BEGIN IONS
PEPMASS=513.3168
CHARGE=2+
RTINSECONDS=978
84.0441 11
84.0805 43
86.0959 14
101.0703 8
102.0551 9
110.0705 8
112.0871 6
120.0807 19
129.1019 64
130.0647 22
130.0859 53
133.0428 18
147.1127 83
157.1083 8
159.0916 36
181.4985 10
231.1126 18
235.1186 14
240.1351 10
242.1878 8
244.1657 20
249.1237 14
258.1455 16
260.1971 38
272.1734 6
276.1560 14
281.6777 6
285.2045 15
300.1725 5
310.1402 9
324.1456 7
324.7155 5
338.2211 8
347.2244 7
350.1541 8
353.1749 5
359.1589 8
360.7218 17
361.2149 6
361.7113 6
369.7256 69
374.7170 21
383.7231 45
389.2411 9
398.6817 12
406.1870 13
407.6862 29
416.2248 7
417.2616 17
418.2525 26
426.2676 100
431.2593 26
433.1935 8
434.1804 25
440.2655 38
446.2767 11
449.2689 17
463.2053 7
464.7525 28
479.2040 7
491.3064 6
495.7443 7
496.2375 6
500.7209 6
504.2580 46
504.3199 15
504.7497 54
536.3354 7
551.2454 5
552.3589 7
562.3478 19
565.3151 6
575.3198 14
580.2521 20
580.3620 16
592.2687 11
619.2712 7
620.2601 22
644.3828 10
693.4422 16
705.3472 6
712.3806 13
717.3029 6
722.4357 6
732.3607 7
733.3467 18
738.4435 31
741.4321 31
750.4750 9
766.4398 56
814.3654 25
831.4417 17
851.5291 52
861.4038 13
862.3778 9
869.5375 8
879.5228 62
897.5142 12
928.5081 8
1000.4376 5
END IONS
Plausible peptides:
  RKPPTWLK, 99%
Molecular formula: C49H80N14O10
Precursor mass error: +0.8 ppm
Intensity explained: 48%
Protein: Ribosomal protein RPS13 (RPS13, A0A125YSG4)
Location: 20-27
Species: Toxoplasma gondii
Peak annotations:
  84.0805 imm. K-NH3
  86.0959 imm. L/I
  112.0871 imm. R-NH3
  129.1019 y1-H2O
  130.0859 y1-NH3
  147.1127 y1
  159.0916 imm. W
  242.1878 y2-H2O
  260.1971 y2
  281.6777 b5-H2O²⁺
  285.2045 b2
  374.7170 b6-H2O²⁺
  383.7231 b6²⁺
  426.2676 y7-H2O²⁺
  431.2593 b7-H2O²⁺
  440.2655 b7²⁺
  446.2767 y3
  504.3199 precursor-H2O²⁺
  562.3478 b5-H2O
  580.3620 b5
  644.3828 y5
  738.4435 a6
  741.4321 y6
  766.4398 b6
  851.5291 a7
  869.5375 y7
  879.5228 b7

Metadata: Taxon: Toxoplasma gondii ME49. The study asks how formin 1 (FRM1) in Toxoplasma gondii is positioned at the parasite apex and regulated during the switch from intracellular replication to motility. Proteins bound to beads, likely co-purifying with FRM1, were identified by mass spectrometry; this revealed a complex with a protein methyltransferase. Experimental condition: strain: ME49; extract: in-gel tryptic digest. The proteins underwent trypsin digestion. MS instrument: Orbitrap Eclipse.